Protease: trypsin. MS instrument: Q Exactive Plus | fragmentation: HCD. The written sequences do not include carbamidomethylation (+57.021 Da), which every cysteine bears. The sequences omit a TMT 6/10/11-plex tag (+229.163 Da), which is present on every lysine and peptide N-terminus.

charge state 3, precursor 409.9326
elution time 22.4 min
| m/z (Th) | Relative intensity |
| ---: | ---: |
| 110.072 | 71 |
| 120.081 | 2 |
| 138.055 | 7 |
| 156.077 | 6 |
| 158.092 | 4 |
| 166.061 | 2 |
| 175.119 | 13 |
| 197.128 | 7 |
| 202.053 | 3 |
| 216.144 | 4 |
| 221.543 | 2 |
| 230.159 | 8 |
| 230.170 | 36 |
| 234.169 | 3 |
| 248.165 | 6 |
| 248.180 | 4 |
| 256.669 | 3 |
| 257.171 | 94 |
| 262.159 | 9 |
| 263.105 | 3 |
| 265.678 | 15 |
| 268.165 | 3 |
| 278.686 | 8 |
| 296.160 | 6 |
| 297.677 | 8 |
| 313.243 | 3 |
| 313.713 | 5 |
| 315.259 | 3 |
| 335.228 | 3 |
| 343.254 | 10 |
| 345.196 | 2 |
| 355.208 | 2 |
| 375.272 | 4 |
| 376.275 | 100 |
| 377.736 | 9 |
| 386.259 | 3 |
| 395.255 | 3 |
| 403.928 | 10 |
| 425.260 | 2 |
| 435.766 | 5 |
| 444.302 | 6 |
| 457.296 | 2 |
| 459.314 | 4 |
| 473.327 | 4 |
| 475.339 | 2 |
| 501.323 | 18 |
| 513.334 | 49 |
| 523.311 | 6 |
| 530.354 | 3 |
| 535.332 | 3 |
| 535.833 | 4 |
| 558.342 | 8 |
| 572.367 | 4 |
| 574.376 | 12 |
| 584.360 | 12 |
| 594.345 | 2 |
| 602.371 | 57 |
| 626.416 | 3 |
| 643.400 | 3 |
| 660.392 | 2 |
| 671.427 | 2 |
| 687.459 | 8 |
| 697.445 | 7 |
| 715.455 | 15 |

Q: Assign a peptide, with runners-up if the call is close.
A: LTGTIHK
Est. probability: 99%

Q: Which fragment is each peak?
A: 110.072 Imm-H; 230.170 cleaved tag; 257.171 y2^2; 313.713 y3^2; 315.259 a1; 343.254 b1; 376.275 y1; 403.928 precursor-H2O^3; 444.302 b2; 473.327 a3; 501.323 b3; 513.334 y2; 574.376 a4; 584.360 b4-H2O; 602.371 b4; 626.416 y3; 687.459 a5; 697.445 b5-H2O; 715.455 b5

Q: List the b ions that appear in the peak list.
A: b1, b2, b3, b4 and b5.

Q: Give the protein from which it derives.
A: Protein RecA (recA, A0ABX6NL52), residues 184 to 190.

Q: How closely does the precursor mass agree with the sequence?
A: By calculation the m/z is 409.9324, which means an error of +0.6 ppm.